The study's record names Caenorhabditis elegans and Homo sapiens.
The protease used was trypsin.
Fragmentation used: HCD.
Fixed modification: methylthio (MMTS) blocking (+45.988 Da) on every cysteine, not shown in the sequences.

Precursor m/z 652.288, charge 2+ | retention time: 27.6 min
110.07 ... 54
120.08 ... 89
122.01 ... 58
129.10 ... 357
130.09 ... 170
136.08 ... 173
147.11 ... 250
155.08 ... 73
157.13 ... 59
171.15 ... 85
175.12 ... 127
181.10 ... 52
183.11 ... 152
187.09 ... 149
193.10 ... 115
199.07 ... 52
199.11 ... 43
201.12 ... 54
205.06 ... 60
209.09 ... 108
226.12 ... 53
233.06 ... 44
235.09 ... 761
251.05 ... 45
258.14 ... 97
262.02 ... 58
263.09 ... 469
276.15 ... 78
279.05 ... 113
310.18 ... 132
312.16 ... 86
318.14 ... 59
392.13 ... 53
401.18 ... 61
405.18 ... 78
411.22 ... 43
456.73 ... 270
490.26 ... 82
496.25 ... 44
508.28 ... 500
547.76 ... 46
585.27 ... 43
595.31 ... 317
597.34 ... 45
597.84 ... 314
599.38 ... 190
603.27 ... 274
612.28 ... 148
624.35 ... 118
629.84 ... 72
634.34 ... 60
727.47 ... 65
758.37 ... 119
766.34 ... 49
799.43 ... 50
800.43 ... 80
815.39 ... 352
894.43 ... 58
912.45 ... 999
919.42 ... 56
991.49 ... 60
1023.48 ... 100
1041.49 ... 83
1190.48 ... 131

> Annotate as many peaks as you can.
y(1) (147.11), y(2) (310.18), y(3) (411.22), y(4) (508.28), y(5) (595.31), y(6) (758.37), y(7) (815.39), y(8) (912.45), y(8)^2 (456.73), y(9) (1041.49), y(10) (1190.48), b(2) (263.09), b(3) (392.13), y(1)-18 (129.10), y(1)-17 (130.09), y(4)-18 (490.26), y(8)-18 (894.43), y(9)-18 (1023.48), a(2) (235.09), int PG (155.08), int PT-18 (181.10), int PT (199.11), int CE-28 (251.05), int CE (279.05), int PGY (318.14), int PGYS (405.18), imm. Y (136.08)

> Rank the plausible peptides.
ICEPGYSPTYK, almost certain